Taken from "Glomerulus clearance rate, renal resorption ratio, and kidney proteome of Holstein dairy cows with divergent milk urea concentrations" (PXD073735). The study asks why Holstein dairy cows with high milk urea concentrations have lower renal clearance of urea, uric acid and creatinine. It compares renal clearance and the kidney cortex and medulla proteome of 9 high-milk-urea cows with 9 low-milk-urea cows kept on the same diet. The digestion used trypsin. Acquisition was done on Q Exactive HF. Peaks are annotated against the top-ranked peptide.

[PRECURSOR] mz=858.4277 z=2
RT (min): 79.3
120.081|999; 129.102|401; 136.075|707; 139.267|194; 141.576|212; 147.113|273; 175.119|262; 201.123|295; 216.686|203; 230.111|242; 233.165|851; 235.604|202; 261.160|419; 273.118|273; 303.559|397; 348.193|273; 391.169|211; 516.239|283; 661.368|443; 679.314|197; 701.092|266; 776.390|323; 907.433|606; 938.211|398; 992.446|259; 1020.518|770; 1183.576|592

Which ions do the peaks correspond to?
147.113: y1 +K, 661.368: y6, 776.390: y7 +D, 907.433: y8 +M, 1020.518: y9 +L, 1183.576: y10 +Y, 261.160: b2 +LF, 348.193: b3 +S, 129.102: y1-H2O, 516.239: b5-NH3, 679.314: b6-NH3, 233.165: a2, 273.118: int SNA, 120.081: imm F, 136.075: imm Y

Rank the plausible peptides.
  LFSNAYLMDLGGC(+71.04)IK (prob. 0.99)

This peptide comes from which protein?
Aldehyde dehydrogenase 1A1 (ALDH1A1, P48644), residues 114 to 128.

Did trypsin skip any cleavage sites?
None present.